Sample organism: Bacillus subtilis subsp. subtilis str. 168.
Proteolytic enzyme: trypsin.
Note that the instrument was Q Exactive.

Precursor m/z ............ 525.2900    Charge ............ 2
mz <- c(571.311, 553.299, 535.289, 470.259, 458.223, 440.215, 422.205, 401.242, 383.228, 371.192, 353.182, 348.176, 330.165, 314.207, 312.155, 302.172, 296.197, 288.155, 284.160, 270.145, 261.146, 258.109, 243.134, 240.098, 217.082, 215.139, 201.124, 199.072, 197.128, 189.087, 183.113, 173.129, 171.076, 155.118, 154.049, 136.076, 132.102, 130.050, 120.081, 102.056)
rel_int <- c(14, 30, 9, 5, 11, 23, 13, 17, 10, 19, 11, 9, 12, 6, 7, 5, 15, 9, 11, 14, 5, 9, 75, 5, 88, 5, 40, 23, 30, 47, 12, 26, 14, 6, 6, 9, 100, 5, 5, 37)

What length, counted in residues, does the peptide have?
Length: 10 residues.

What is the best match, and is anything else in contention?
{"LSLSSTISEL": "99%"}

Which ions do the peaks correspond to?
* 102.06 = imm. E
* 132.10 = y(1)+
* 171.08 = int(ST-H2O)
* 173.13 = a(2)+
* 183.11 = b(2)-H2O+
* 189.09 = int(ST)
* 197.13 = int(TI-H2O)
* 199.07 = int(SE-H2O)
* 201.12 = b(2)+
* 215.14 = int(TI)
* 217.08 = int(SE)
* 243.13 = y(2)-H2O+
* 261.15 = y(2)+
* 270.15 = int(SLS-H2O)
* 284.16 = int(STI-H2O)
* 288.16 = int(SLS)
* 296.20 = b(3)-H2O+
* 302.17 = int(STI)
* 314.21 = b(3)+
* 330.17 = y(3)-H2O+
* 348.18 = y(3)+
* 383.23 = b(4)-H2O+
* 401.24 = b(4)+
* 470.26 = b(5)-H2O+
* 571.31 = b(6)-H2O+